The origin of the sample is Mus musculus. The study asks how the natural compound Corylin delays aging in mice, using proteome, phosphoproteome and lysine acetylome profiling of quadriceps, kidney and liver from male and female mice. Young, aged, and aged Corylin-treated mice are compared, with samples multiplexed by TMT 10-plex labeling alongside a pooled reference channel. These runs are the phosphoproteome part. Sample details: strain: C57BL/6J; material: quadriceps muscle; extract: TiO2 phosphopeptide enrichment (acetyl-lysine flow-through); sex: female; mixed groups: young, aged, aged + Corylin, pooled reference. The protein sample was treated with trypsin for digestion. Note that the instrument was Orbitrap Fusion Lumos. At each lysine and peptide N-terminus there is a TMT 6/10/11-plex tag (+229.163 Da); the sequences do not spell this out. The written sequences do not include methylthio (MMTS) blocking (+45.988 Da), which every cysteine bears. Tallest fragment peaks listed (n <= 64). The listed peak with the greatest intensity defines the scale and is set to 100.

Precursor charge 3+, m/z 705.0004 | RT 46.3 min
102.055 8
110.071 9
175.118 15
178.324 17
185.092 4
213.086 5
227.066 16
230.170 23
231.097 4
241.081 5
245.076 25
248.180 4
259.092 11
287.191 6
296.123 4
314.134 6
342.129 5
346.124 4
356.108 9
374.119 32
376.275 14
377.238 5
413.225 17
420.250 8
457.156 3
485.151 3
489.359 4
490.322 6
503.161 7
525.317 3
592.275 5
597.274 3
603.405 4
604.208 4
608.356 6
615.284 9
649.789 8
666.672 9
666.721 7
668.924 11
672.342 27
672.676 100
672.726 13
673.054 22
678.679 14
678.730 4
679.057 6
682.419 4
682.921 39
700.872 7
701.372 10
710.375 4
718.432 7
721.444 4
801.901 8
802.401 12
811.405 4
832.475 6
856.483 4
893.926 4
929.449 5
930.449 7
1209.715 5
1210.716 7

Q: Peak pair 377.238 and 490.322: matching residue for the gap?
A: Peak-to-peak difference 113.084; matches leucine or isoleucine (L/I), residue mass 113.084.

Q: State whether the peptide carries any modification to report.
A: Yes. To report: phosphorylation on S9.

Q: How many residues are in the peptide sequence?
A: The peptide is 15 residues long.

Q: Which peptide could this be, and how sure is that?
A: FIINDREVS[Phospho]DSDTHR (near certain)

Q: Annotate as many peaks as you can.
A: [(102.06, "Imm-E"), (110.07, "Imm-H"), (175.12, "y1"), (230.17, "cleaved tag"), (377.24, "b1"), (413.23, "y3"), (490.32, "b2"), (592.28, "y10-H3PO4 2+"), (597.27, "y5-H2O"), (603.41, "b3"), (615.28, "y5"), (649.79, "y11-H3PO4 2+"), (672.34, "precursor-H3PO4 3+"), (700.87, "b10-H3PO4 2+"), (701.37, "b10-H3PO4 2+ iso1"), (801.90, "b12-H3PO4 2+"), (802.40, "b12-H3PO4 2+ iso1"), (832.48, "b5")]

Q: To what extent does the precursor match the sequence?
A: The error is -2.2 ppm, given a calculated m/z of 705.0019.

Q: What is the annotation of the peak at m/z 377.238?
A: What appears at m/z 377.238 is b1, namely the first residue (F), charge 1+.

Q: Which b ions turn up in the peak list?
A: b1, b2, b3 and b5.